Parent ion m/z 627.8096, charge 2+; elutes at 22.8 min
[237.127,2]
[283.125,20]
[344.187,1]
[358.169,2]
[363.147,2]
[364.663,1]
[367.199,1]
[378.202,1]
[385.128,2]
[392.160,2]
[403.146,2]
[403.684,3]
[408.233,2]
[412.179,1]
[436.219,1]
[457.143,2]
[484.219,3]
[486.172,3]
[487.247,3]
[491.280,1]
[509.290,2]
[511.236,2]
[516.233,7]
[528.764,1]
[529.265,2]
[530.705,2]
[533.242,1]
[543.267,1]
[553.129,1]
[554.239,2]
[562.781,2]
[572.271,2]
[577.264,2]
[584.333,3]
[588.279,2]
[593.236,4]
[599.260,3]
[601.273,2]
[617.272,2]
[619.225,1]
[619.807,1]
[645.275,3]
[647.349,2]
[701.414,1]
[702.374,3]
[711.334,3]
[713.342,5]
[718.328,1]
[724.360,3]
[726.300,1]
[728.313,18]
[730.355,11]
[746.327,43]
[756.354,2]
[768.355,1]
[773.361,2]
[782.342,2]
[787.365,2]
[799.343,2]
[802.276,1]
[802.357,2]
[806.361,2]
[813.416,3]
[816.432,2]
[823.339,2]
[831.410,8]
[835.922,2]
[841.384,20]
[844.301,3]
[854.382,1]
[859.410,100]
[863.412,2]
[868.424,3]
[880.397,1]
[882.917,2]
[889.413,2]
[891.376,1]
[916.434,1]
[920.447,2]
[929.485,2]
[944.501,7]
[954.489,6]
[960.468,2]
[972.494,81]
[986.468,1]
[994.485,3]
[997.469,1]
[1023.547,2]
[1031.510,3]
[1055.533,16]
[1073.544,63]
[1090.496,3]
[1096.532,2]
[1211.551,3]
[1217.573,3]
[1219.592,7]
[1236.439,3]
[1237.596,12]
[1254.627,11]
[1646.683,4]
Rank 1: NKDGTETIITY (confidence 0.99)
Calculated monoisotopic mass: 1253.6139 Da | Precursor error: -7.4 ppm | Intensity explained: 67% | Bonds covered: 7 of 10 | Protein: Eukaryotic translation initiation factor 3 subunit G (TIF35, A0A9W4UKA0) | Observed mass: 1253.605 Da | Residues the ladder does not order: N1-D3, G4-T5
Fragment annotation: 283.125: y2 | 358.169: b3 | 364.663: b7-H2O(2+) | 378.202: y3-H2O | 491.280: y4-H2O | 509.290: y4 | 516.233: b5 | 528.764: b10-NH3(2+) | 645.275: b6 | 718.328: a7 | 728.313: b7-H2O | 746.327: b7 | 831.410: a8 | 841.384: b8-H2O | 859.410: b8 | 944.501: a9 | 954.489: b9-H2O | 972.494: b9 | 994.485: y9-H2O | 1055.533: b10-H2O | 1073.544: b10

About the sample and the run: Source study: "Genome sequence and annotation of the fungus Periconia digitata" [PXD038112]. The origin of the sample is Periconia digitata. Sample conditions: strain: Y3 (CNCM I-4278); material: mycelium. Digestion enzyme: trypsin. Instrument | timsTOF Pro.